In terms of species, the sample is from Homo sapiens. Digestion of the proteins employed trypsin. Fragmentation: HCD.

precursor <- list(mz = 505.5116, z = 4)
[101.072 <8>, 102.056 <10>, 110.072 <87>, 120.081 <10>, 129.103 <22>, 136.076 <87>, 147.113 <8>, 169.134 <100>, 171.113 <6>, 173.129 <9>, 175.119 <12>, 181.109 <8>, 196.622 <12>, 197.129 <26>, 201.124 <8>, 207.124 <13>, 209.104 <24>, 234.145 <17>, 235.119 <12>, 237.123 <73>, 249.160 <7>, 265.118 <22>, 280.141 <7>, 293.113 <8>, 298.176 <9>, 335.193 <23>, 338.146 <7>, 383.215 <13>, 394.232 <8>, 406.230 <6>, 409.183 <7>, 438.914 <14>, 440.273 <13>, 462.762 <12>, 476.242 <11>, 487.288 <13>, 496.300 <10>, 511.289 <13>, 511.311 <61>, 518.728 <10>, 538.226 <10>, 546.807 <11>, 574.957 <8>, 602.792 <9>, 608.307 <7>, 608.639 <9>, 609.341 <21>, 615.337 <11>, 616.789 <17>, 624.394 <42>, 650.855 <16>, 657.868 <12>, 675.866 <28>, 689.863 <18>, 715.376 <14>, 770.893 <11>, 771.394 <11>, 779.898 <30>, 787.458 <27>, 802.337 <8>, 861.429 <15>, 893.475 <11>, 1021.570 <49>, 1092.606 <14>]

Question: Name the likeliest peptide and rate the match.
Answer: PVTYEEAHAPHYIAHRK
Match confidence: very strong

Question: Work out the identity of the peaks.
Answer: 102.056: immonium E | 110.072: immonium H | 129.103: y1-H2O | 136.076: immonium Y | 147.113: y1 | 169.134: a2 | 173.129: VT-CO internal | 181.109: AH-CO internal | 197.129: b2 | 201.124: VT internal | 207.124: PH-CO internal | 209.104: AH internal | 235.119: PH internal | 237.123: TY-CO internal | 265.118: TY internal | 280.141: AHA internal | 293.113: YE internal | 298.176: b3 | 338.146: EAH internal | 394.232: y6 2+ | 409.183: EAHA internal | 440.273: y3 | 462.762: y7 2+ | 511.289: y8 2+ | 511.311: y4 | 546.807: y9 2+ | 608.307: y15 3+ | 608.639: y15 3+ 13C | 615.337: y10 2+ | 616.789: b11 2+ | 624.394: y5 | 650.855: y11 2+ | 715.376: y12 2+ | 770.893: y13-H2O 2+ | 771.394: y13-H2O 2+ 13C | 779.898: y13 2+ | 787.458: y6 | 861.429: y14 2+ | 1021.570: y8 | 1092.606: y9

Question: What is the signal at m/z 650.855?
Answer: m/z 650.855 is identified as y11 2+, representing the last 11 residues (AHAPHYIAHRK), charge 2+.

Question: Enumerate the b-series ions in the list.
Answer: b2, b3 and b11.

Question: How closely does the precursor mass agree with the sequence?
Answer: m/z calculated: 505.5103. Resulting error: +2.5 ppm.

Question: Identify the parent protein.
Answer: Small ribosomal subunit protein uS3m (MRPS24, Q96EL2), residues 50 to 66.